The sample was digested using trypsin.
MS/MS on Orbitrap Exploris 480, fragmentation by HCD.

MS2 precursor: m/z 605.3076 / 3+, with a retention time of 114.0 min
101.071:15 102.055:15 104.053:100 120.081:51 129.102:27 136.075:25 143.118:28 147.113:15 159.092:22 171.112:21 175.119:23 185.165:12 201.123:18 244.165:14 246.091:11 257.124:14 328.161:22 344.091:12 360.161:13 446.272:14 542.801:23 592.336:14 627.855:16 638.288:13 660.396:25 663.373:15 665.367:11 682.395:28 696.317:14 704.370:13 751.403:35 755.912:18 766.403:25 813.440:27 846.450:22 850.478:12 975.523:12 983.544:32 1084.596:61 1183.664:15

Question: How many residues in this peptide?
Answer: 19 residues in total.

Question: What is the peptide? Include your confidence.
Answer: GDMGGAAAVTGLMHVLASR
Confidence in the match: very high, 99%

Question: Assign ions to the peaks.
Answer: 175.12 [y(1) +R], 446.27 [y(4) +LAS], 682.40 [y(6) +HV], 813.44 [y(7) +M], 983.54 [y(9) +GL], 1084.60 [y(10) +T], 542.80 [y(10)(2+)], 1183.66 [y(11) +V], 592.34 [y(11)(2+)], 627.86 [y(12)(2+) +A], 663.37 [y(13)(2+) +A], 755.91 [y(16)(2+) +GGA], 143.12 [internal AV-CO], 171.11 [internal AV], 201.12 [internal VT], 246.09 [internal MGG], 257.12 [internal GGAA], 104.05 [imm. M]

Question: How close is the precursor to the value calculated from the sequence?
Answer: The m/z should be 605.3064 in theory, so the error is +1.9 ppm.

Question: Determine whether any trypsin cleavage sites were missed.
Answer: No.

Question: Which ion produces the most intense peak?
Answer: The peak at m/z 104.053 is the ion imm. M, which here means the immonium ion of methionine.